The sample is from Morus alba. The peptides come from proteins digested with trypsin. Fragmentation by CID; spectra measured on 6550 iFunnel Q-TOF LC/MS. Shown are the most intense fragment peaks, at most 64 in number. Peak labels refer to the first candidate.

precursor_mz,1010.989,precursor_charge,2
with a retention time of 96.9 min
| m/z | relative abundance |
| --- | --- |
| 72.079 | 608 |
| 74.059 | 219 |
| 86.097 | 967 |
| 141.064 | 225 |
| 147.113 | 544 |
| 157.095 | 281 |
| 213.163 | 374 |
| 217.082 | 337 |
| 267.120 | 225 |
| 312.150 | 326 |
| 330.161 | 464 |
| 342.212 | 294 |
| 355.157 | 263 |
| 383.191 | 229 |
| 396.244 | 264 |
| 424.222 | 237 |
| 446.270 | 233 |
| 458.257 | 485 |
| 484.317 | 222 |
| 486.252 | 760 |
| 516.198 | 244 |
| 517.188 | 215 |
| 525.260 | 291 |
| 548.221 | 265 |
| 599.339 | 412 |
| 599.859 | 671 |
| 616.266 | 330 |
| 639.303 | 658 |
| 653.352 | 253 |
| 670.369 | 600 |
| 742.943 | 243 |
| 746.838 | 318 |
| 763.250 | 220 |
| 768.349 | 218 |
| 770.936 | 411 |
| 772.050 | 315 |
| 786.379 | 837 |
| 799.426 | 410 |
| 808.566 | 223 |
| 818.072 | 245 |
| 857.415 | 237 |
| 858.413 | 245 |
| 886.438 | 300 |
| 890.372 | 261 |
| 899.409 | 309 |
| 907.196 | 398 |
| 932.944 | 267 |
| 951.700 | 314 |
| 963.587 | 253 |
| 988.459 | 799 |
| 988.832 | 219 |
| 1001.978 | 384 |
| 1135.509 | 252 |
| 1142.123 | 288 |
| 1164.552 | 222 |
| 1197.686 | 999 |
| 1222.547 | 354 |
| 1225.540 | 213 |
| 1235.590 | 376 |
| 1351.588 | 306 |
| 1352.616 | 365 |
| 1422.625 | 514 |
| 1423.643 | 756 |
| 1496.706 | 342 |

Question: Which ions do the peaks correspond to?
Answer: [(72.079, "imm V"), (74.059, "imm T"), (86.097, "imm L/I"), (147.113, "y1"), (157.095, "b2"), (217.082, "SE internal"), (330.161, "ISE internal"), (424.222, "y3"), (458.257, "a5"), (486.252, "b5"), (525.260, "y4"), (599.339, "b6"), (639.303, "y5"), (670.369, "b7"), (768.349, "y13^2"), (786.379, "y6"), (799.426, "b8"), (857.415, "y7"), (858.413, "y7 M+1"), (886.438, "b9"), (932.944, "y16^2"), (988.459, "y8"), (1001.978, "precursor-H2O^2"), (1135.509, "y9"), (1164.552, "b11"), (1222.547, "y10"), (1235.590, "b12"), (1351.588, "y11"), (1422.625, "y12"), (1496.706, "b14")]

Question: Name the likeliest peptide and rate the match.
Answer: VGISEIAESFMAFNTNYK
Chance of being right: 0.99
Lower-ranked matches: none